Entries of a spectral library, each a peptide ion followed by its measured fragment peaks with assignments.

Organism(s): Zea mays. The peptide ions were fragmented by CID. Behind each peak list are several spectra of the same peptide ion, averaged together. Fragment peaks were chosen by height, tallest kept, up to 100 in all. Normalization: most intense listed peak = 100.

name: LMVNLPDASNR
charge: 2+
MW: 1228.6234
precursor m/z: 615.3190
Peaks
217.133,6% = a2
245.127,6% = b2
327.196,4% = int. VNL
344.195,5% = b3
345.152,4% = int. MVN
349.183,5%
376.187,2% = y3
430.243,4% = a4
447.224,10% = y4
458.234,10% = b4
472.252,4%
526.299,3%
537.268,6%
543.321,7% = a5
545.299,3%
549.297,13%
554.293,3% = b5-NH3
559.294,5%
562.248,5% = y5
571.317,9% = b5
606.289,4%
624.302,4%
642.276,4% = y6-NH3
644.362,5%
659.300,100% = y6
662.380,16%
681.322,4%
721.330,4%
733.417,16%
738.342,23%
761.383,8%
772.383,20% = y7
844.449,4%
861.470,5%
869.384,11%
870.491,5%
886.426,41% = y8
897.391,4%
959.472,3%
968.469,3% = y9-NH3
974.489,4%
976.497,7%
984.411,4%
985.492,28% = y9
996.462,3%
1116.535,3% = y10
Posterior probability: 99%

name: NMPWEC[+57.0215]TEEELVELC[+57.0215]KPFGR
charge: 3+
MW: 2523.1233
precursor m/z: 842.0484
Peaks
218.089,10%
284.136,8% = int. PW
343.140,5% = b3
413.175,8% = int. PWE
476.258,7% = y4
503.756,3% = y8(2+)
604.350,6% = y5
754.334,5%
760.344,100% = y18(3+)
764.379,7% = y6
803.289,5% = int. PWEC[+57.0215]TE
803.393,5% = y13(2+)
804.018,5% = y19(3+)
804.359,9% = y19(3+)+i
808.366,6%
820.391,4%
825.360,2%
843.655,4%
853.916,4% = y14(2+)
854.419,6% = y14(2+)+i
877.465,7% = y7
933.927,13% = y15(2+)
989.946,4% = y16-NH3(2+)
998.452,14% = y16(2+)
998.950,20% = y16(2+)+i
1006.500,6% = y8
1061.371,3%
1062.374,4%
1091.488,9% = y17(2+)
1105.566,4% = y9
1132.511,4%
1140.013,47% = y18(2+)
1210.528,3%
Posterior probability: 99%

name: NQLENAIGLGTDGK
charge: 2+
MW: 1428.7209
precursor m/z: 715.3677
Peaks
204.130,8% = y2
243.103,32% = b2
319.155,18% = y3
356.182,24% = b3
357.172,14% = int. LEN
357.193,15%
477.222,46% = y5
486.243,10%
487.223,6%
555.300,12%
576.792,6%
577.205,12%
580.305,10%
585.292,9% = y12-H2O(2+)
590.305,25% = y6
593.323,12%
599.266,11% = b5
602.321,23%
619.223,11%
635.268,10%
636.262,10%
642.314,17% = a6
647.323,100% = y7
653.273,31%
653.287,33% = b6-NH3
658.825,7%
670.306,36% = b6
690.324,9%
697.834,17%
706.862,19%
707.348,10%
707.791,29%
760.411,40% = y8
766.367,16% = b7-NH3
780.871,10%
783.390,10% = b7
794.417,25%
831.446,44% = y9
837.422,6%
840.415,10% = b8
848.473,17%
858.935,38%
892.449,14%
917.445,24%
928.479,13% = y10-NH3
936.983,71%
937.471,7%
940.451,12%
945.484,51% = y10
952.425,9%
1005.537,17%
1041.520,4%
1057.480,18% = y11-NH3
1074.526,54% = y11
1187.615,47% = y12
1190.593,13%
1197.592,28%
Posterior probability: 99%